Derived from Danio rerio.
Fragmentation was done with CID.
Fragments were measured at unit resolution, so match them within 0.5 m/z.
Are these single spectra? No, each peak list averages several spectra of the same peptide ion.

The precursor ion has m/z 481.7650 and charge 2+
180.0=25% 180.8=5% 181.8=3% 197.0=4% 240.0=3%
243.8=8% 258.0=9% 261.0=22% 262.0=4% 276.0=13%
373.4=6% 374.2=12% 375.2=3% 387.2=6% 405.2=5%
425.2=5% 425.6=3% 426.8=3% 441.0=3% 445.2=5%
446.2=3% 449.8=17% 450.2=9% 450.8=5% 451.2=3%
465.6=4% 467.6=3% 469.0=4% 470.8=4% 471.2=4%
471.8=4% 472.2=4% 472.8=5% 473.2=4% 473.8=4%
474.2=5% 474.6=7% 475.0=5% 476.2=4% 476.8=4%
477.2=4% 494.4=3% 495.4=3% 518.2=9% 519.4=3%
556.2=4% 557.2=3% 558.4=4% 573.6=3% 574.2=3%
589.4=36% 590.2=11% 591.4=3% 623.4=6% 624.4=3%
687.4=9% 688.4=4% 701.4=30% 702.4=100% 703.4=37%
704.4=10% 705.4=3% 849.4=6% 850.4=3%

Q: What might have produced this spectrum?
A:
#1 LM[Oxidation]IALEEK, probability 99%

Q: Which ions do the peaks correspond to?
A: {"261.0": "b2", "276.0": "y2", "374.2": "b3", "375.2": "b3 13C", "387.2": "y3-H2O", "405.2": "y3", "445.2": "b4", "518.2": "y4", "558.4": "b5", "589.4": "y5", "687.4": "b6", "688.4": "b6 13C", "702.4": "y6", "703.4": "y6 13C", "849.4": "y7", "850.4": "y7 13C"}

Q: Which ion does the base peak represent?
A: mz=702.4; ion=y6; description=the last 6 residues (IALEEK), charge 1+

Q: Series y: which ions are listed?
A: y2, y3, y4, y5, y6 and y7.

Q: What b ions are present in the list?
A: b2, b3, b4, b5 and b6.